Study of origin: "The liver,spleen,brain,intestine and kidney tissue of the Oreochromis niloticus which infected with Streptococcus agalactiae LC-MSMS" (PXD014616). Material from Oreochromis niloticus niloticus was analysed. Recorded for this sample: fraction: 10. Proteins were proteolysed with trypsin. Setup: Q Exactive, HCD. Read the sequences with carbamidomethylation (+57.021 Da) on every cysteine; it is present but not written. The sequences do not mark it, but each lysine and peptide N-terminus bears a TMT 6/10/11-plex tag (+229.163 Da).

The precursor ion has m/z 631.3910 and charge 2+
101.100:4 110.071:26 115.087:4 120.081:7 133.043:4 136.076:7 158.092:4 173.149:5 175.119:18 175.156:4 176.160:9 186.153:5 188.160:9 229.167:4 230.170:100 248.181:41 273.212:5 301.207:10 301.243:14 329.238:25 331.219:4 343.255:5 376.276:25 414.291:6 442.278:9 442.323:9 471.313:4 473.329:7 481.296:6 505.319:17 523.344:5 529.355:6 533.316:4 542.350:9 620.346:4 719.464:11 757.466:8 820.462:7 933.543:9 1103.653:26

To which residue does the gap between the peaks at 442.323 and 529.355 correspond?
That is a gap of 87.032, so it matches serine (S) (residue mass 87.032).

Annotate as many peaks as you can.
[(230.170, "intact tag"), (329.238, "b1"), (376.276, "y1"), (505.319, "y2"), (301.243, "a1"), (933.543, "y6"), (442.323, "b2"), (757.466, "b5"), (820.462, "y5"), (529.355, "b3"), (620.346, "y3")]

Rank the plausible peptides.
VLSLDEK (prob. 99%)